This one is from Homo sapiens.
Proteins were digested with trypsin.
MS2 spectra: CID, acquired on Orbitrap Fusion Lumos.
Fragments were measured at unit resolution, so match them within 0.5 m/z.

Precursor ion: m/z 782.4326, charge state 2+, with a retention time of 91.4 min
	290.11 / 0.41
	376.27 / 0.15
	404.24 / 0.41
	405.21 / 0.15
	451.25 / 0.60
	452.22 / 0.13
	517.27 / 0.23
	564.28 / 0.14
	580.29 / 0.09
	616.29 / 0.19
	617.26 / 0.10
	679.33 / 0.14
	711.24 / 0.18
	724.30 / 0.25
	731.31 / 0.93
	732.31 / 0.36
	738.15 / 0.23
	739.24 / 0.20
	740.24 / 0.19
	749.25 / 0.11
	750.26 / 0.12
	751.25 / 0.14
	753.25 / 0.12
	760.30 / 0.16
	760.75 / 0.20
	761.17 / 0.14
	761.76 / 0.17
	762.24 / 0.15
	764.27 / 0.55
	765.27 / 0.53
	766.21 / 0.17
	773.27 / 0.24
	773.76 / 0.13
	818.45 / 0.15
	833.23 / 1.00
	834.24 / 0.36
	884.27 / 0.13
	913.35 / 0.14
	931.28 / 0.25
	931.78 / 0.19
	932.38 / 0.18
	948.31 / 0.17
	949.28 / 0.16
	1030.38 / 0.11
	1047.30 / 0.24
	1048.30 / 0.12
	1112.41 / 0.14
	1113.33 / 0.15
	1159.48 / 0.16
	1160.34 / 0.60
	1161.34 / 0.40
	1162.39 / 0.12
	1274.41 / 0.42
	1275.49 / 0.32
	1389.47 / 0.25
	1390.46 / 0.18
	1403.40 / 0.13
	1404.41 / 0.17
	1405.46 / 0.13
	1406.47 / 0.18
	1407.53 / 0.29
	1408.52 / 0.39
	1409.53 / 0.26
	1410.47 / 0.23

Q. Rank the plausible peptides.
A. [TMTpro]-VLVDSLVEDDR - 99%

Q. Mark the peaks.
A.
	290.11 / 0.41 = y2+
	376.27 / 0.15 = a1+
	404.24 / 0.41 = b1+
	405.21 / 0.15 = unassigned
	451.25 / 0.60 = unassigned
	452.22 / 0.13 = unassigned
	517.27 / 0.23 = b2+
	564.28 / 0.14 = unassigned
	580.29 / 0.09 = unassigned
	616.29 / 0.19 = b3+
	617.26 / 0.10 = b3+ 13C
	679.33 / 0.14 = unassigned
	711.24 / 0.18 = unassigned
	724.30 / 0.25 = unassigned
	731.31 / 0.93 = b4+
	732.31 / 0.36 = b4+ 13C
	738.15 / 0.23 = unassigned
	739.24 / 0.20 = unassigned
	740.24 / 0.19 = unassigned
	749.25 / 0.11 = unassigned
	750.26 / 0.12 = unassigned
	751.25 / 0.14 = unassigned
	753.25 / 0.12 = unassigned
	760.30 / 0.16 = unassigned
	760.75 / 0.20 = unassigned
	761.17 / 0.14 = unassigned
	761.76 / 0.17 = unassigned
	762.24 / 0.15 = unassigned
	764.27 / 0.55 = unassigned
	765.27 / 0.53 = unassigned
	766.21 / 0.17 = unassigned
	773.27 / 0.24 = precursor-H2O++
	773.76 / 0.13 = unassigned
	818.45 / 0.15 = b5+
	833.23 / 1.00 = y7+
	834.24 / 0.36 = y7+ 13C
	884.27 / 0.13 = unassigned
	913.35 / 0.14 = b6-H2O+
	931.28 / 0.25 = b6+ or y8-NH3+
	931.78 / 0.19 = unassigned
	932.38 / 0.18 = unassigned
	948.31 / 0.17 = y8+
	949.28 / 0.16 = unassigned
	1030.38 / 0.11 = b7+
	1047.30 / 0.24 = y9+
	1048.30 / 0.12 = y9+ 13C
	1112.41 / 0.14 = unassigned
	1113.33 / 0.15 = unassigned
	1159.48 / 0.16 = b8+
	1160.34 / 0.60 = y10+
	1161.34 / 0.40 = y10+ 13C
	1162.39 / 0.12 = unassigned
	1274.41 / 0.42 = b9+
	1275.49 / 0.32 = b9+ 13C
	1389.47 / 0.25 = b10+
	1390.46 / 0.18 = b10+ 13C
	1403.40 / 0.13 = unassigned
	1404.41 / 0.17 = unassigned
	1405.46 / 0.13 = unassigned
	1406.47 / 0.18 = unassigned
	1407.53 / 0.29 = unassigned
	1408.52 / 0.39 = unassigned
	1409.53 / 0.26 = unassigned
	1410.47 / 0.23 = unassigned

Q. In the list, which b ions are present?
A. b1, b2, b3, b4, b5, b7, b8, b9 and b10.